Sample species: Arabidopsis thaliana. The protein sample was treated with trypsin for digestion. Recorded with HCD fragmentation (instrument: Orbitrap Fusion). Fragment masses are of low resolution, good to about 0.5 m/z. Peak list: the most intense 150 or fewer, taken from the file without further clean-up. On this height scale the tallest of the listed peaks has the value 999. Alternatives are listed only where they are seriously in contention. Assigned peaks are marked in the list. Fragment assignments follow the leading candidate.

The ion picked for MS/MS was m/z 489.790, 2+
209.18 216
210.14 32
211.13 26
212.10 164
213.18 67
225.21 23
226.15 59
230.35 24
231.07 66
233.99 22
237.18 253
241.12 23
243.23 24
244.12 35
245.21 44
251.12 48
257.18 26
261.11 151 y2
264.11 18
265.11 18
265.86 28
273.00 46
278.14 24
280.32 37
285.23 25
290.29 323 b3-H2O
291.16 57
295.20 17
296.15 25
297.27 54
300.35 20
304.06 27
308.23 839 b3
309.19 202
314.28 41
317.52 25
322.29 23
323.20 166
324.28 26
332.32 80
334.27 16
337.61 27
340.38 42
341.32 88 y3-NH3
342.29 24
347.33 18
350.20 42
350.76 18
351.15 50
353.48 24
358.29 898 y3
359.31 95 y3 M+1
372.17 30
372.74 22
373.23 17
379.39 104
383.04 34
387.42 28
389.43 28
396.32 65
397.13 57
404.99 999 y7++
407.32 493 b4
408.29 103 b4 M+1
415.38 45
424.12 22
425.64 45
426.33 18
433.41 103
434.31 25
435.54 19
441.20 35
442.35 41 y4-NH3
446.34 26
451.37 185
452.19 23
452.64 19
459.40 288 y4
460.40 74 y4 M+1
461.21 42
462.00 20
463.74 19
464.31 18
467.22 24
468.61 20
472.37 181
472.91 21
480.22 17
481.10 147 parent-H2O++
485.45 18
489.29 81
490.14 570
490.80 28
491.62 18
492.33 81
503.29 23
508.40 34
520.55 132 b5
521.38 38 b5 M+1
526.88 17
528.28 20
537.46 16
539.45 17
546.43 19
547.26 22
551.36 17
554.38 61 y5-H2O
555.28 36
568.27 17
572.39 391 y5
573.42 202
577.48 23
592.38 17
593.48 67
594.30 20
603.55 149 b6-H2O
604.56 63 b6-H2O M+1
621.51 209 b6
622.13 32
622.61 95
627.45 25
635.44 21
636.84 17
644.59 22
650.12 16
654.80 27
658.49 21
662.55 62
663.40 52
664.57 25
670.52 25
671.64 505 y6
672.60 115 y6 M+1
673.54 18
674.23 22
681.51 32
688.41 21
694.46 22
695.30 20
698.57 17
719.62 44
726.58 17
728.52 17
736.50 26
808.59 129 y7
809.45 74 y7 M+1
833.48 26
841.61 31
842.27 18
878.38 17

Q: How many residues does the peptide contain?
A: Number of residues: 9.

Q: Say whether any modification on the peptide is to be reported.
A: No, none.

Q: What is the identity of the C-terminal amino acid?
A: Lysine, symbol K.

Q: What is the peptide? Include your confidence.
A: GIHVITPNK - 99%

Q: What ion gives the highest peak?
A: The ion y7++ accounts for m/z 404.99: the last 7 residues (HVITPNK), charge 2+.

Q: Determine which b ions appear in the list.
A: b3, b4, b5 and b6.

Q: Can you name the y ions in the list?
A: y2, y3, y4, y5, y6 and y7.

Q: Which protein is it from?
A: Bifunctional aspartokinase/homoserine dehydrogenase 2, chloroplastic (AKHSDH2, O81852), residues 665 to 673; number of other genes with the same peptide: 3.